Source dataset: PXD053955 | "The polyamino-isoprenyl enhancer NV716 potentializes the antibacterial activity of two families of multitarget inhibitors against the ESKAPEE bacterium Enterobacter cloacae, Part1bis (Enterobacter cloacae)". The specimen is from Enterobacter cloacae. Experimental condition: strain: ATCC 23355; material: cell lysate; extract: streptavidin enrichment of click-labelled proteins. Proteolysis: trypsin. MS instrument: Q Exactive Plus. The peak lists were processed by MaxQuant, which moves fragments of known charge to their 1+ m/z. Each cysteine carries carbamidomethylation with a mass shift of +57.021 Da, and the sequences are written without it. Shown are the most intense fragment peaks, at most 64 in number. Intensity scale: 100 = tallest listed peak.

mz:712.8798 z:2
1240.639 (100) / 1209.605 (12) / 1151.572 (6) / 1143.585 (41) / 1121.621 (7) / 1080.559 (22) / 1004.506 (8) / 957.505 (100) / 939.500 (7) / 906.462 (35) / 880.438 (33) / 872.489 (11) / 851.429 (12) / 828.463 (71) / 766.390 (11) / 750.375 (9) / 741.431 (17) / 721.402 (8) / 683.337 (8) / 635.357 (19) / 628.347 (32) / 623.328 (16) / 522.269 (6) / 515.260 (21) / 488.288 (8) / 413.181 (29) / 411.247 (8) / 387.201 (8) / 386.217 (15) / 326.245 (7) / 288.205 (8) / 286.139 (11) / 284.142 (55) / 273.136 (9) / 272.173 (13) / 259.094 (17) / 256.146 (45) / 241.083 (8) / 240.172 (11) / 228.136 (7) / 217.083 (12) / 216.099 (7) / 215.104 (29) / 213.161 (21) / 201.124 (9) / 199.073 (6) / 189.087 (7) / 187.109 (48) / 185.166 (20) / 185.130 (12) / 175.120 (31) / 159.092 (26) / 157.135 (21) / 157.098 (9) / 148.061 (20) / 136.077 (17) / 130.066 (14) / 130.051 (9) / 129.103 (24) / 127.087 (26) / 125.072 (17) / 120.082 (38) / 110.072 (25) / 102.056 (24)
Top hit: ALPWESLLENPR
Posterior probability: 99%
Elemental formula: C65H101N17O19
Error: -0.6 ppm
Matched intensity: 42%
Bond coverage: 10 of 11
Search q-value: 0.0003
Residues the ladder does not order: A1-L2
Assigned peaks: {"y8": 957.505, "y10": 1240.639, "y7": 828.463, "y9": 1143.585, "y5": 628.347, "y1": 175.120, "int PWE": 413.181, "immonium W": 159.092, "immonium E": 102.056, "a2": 157.135, "y4": 515.260, "y6": 741.431, "y3": 386.217, "y2": 272.173, "b2": 185.130, "y8-H2O": 939.500}